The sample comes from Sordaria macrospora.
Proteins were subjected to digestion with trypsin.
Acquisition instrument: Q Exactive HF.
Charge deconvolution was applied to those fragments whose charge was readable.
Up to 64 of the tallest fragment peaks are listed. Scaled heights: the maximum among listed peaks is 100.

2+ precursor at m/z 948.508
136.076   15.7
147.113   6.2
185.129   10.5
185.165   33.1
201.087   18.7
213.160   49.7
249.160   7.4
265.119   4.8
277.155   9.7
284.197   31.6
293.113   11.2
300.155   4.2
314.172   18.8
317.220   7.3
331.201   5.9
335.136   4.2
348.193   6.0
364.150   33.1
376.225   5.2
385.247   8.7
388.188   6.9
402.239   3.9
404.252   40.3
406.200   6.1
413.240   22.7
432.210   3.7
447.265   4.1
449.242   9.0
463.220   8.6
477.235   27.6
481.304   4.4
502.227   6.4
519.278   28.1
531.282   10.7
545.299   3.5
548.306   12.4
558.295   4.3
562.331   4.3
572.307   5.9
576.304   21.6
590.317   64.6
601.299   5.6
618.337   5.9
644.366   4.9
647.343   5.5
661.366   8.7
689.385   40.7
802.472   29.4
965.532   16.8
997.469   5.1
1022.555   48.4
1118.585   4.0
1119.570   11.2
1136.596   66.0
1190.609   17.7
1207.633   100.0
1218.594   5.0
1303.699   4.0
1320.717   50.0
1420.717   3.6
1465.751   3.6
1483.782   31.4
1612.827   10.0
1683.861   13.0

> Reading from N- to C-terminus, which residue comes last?
K, that is, lysine.

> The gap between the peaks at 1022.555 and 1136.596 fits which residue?
Observed 114.041, residue mass 114.043, matched to asparagine (N).

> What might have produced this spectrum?
VLAEYLANGYLVADSGLK (confidence 99%)

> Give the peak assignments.
147.113 -> y(1) | 317.220 -> y(3) | 404.252 -> y(4) | 519.278 -> y(5) | 590.317 -> y(6) | 802.472 -> y(8) | 965.532 -> y(9) | 1022.555 -> y(10) | 1136.596 -> y(11) | 1320.717 -> y(13) | 1483.782 -> y(14) | 1612.827 -> y(15) | 1683.861 -> y(16) | 213.160 -> b(2) | 284.197 -> b(3) | 413.240 -> b(4) | 576.304 -> b(5) | 689.385 -> b(6) | 1207.633 -> b(11) | 572.307 -> y(6)-H2O | 1118.585 -> y(11)-H2O | 1119.570 -> y(11)-NH3 | 1303.699 -> y(13)-NH3 | 558.295 -> b(5)-H2O | 1190.609 -> b(11)-NH3 | 185.165 -> a(2) | 385.247 -> a(4) | 548.306 -> a(5) | 185.129 -> internal LA | 201.087 -> internal AE | 249.160 -> internal YL-CO | 265.119 -> internal EY-CO | 277.155 -> internal YL | 293.113 -> internal EY | 314.172 -> internal LAE | 335.136 -> internal NGY | 348.193 -> internal YLA | 364.150 -> internal AEY | 376.225 -> internal YLV | 388.188 -> internal EYL-H2O | 406.200 -> internal EYL | 477.235 -> internal LAEY | 136.076 -> imm Y

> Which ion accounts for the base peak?
The peak at m/z 1207.633 is the ion b(11), which here means the first 11 residues (VLAEYLANGYL), charge 1+.

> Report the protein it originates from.
RRM domain-containing protein (SMACR_00702, A0A8S8ZWS9), residues 107 to 124.

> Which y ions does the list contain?
y1, y3, y4, y5, y6, y8, y9, y10, y11, y13, y14, y15 and y16.

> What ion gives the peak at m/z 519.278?
The ion at m/z 519.278 is y(5), corresponding to the last 5 residues (DSGLK), charge 1+.